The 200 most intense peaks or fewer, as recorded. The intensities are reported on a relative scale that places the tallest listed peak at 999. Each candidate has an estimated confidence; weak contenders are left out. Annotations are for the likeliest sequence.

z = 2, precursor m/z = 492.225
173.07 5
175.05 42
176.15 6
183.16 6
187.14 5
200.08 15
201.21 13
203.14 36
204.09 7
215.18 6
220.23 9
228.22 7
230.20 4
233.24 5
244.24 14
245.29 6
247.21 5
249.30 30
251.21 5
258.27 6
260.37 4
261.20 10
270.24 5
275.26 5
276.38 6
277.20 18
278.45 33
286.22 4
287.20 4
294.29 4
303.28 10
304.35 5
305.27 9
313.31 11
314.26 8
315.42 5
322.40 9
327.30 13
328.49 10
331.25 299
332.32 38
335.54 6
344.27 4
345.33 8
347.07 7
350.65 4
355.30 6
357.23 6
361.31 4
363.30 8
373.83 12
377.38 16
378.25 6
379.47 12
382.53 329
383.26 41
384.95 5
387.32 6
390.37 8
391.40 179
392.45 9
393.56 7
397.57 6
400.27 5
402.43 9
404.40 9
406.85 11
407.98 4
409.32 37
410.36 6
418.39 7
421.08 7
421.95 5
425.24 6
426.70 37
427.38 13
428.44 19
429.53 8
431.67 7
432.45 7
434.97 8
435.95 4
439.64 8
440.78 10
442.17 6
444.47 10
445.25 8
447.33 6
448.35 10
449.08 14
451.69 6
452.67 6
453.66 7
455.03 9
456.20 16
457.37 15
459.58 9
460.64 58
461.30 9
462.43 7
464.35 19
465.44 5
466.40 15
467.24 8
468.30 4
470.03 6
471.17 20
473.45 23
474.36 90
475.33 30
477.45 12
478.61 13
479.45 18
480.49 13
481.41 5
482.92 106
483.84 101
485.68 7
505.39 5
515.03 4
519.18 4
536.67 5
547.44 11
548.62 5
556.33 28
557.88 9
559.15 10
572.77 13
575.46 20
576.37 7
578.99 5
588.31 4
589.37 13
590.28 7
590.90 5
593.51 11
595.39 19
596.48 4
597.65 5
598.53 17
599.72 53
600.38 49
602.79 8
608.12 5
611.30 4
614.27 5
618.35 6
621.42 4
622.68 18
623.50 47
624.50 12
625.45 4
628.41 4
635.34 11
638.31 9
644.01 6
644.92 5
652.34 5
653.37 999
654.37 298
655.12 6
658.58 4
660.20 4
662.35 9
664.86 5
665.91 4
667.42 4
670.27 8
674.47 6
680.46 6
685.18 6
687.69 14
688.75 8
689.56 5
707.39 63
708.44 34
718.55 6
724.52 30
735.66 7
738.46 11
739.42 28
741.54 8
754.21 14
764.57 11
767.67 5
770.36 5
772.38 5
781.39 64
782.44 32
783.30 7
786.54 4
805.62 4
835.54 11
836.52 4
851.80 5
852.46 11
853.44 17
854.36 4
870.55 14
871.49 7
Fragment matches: y3 = 409.32; y4 = 556.33; y5 = 653.37; y6^2+ = 391.40; y7^2+ = 426.70; b2 = 203.14; b3 = 331.25; y6-H2O^2+ = 382.53; y3 isotope = 410.36; y5 isotope = 654.37
Call: MAQPFSM(+15.99)R - firm, 99%
Mods: oxidation on M7
Monoisotopic mass: 982.4365 Da
Bond coverage: 5 of 7
Precursor neutral mass: 982.435 Da
Order taken from the database: S6-R8

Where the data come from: The study covers Bathymodiolus thermophilus and Bathymodiolus azoricus. Proteolysis was carried out with trypsin. Low-resolution MS/MS; allow 0.5 m/z on fragment masses.